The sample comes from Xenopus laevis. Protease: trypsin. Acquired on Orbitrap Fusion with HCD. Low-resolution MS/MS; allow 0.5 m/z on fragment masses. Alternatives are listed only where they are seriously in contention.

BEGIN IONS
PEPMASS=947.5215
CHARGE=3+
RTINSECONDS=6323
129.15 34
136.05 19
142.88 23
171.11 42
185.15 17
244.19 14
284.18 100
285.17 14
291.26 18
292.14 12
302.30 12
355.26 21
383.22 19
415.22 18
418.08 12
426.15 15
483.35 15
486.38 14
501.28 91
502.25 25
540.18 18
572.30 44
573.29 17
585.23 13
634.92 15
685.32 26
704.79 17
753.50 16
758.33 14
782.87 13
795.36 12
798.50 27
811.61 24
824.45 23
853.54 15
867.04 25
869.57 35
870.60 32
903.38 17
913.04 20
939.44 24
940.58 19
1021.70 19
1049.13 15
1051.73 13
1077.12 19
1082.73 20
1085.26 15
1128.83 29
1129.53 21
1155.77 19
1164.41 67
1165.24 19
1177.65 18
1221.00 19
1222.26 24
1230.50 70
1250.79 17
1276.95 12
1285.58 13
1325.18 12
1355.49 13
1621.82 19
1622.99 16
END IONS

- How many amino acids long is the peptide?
  Residues: 27.

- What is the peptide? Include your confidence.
  GILVMASQYQQPAEKDLVAILAPLSGK
Assignment confidence: 99%

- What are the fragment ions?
  291.26  y3
501.28  y5
572.30  y6
685.32  y7
798.50  y8
869.57  y9
1621.82  y16
811.61  y16++
939.44  y18++
1085.26  y20++
1128.83  y21++
1164.41  y22++
171.11  b2
284.18  b3
383.22  b4
585.23  b6
129.15  y1-H2O
483.35  y5-H2O
355.26  a4
136.05  imm. Y
502.25  y5 isotope
573.29  y6 isotope
1622.99  y16 isotope

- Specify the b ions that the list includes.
  b2, b3, b4 and b6.

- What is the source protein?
  Adenylyl cyclase-associated protein (cap1.S, Q8UVR6), residues 79 to 105; it is shared, with other genes numbering 1.

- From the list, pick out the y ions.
  y3, y5, y6, y7, y8, y9, y16, y18, y20, y21 and y22.